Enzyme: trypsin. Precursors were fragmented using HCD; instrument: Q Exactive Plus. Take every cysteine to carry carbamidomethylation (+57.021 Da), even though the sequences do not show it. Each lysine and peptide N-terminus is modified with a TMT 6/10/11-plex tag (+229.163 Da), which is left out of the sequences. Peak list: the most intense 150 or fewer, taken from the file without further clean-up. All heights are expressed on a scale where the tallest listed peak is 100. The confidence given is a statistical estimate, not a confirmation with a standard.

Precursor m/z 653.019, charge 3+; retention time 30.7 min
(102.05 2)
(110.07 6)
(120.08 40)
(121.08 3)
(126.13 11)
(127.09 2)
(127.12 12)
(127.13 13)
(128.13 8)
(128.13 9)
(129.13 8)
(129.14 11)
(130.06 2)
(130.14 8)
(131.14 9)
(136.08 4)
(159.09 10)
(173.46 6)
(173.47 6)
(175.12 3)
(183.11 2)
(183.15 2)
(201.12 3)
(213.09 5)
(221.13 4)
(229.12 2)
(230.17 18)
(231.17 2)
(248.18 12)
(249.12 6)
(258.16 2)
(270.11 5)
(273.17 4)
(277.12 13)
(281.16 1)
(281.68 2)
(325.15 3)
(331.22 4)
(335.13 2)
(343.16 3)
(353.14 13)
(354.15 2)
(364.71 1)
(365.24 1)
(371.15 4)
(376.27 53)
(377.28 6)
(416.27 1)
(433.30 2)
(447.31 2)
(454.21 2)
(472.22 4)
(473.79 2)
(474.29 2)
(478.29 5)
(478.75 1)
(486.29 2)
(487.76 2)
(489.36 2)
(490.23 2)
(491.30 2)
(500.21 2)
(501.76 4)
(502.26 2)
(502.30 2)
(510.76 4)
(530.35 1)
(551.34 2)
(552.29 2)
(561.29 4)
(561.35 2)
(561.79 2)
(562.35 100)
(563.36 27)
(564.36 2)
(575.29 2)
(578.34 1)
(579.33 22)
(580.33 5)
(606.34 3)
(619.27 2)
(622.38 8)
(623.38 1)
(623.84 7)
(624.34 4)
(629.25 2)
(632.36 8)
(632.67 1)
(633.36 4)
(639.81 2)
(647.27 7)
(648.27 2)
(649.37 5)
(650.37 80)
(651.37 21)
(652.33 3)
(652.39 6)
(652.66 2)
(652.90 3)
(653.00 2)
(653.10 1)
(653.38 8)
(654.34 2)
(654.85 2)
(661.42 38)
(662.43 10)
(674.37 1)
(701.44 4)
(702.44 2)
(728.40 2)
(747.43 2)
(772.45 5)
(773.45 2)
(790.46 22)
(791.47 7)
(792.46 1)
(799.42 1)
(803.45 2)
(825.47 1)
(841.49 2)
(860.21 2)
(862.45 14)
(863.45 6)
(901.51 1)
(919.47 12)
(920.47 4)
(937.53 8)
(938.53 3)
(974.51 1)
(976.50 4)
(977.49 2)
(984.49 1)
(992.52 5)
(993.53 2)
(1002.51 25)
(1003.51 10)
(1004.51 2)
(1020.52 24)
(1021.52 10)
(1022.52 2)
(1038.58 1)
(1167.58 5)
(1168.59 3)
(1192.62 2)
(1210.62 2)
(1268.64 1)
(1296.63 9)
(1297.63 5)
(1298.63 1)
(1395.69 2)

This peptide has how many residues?
It contains 13 residues.

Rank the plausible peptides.
TFTAPN(deam)GTFEVWK - confident

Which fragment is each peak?
102.05  imm E
120.08  imm F
121.08  imm F 13C
126.13  tag reporter
127.12  tag reporter
127.13  tag reporter
128.13  tag reporter
128.13  tag reporter
129.13  tag reporter
129.14  tag reporter
130.14  tag reporter
131.14  tag reporter
159.09  imm W
201.12  EV-CO internal
213.09  PN(deam) internal
221.13  FT-CO internal
229.12  EV internal
230.17  whole tag
231.17  whole tag 13C
249.12  FT internal
270.11  PN(deam)G internal
273.17  y2-NH3++
277.12  FE internal
281.68  y2++
331.22  b1
371.15  PN(deam)GT internal
376.27  y1
377.28  y1 13C
478.29  b2
551.34  a3
562.35  y2
563.36  y2 13C
564.36  y2 13C2
579.33  b3
580.33  b3 13C
622.38  a4
623.38  a4 13C
632.36  b4-H2O
633.36  b4-H2O 13C
647.27  PN(deam)GTFE internal
648.27  PN(deam)GTFE internal 13C
650.37  b4
651.37  b4 13C
661.42  y3
662.43  y3 13C
747.43  b5
772.45  y4-H2O
773.45  y4-H2O 13C
790.46  y4
791.47  y4 13C
792.46  y4 13C2
862.45  b6
863.45  b6 13C
919.47  b7
920.47  b7 13C
937.53  y5
938.53  y5 13C
992.52  a8
993.53  a8 13C
1002.51  b8-H2O
1003.51  b8-H2O 13C
1004.51  b8-H2O 13C2
1020.52  b8
1021.52  b8 13C
1022.52  b8 13C2
1038.58  y6
1167.58  b9
1168.59  b9 13C
1192.62  y8-H2O
1210.62  y8
1268.64  a10
1296.63  b10
1297.63  b10 13C
1298.63  b10 13C2
1395.69  b11

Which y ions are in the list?
y1, y2, y3, y4, y5, y6 and y8.

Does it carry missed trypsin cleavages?
No missed cleavages.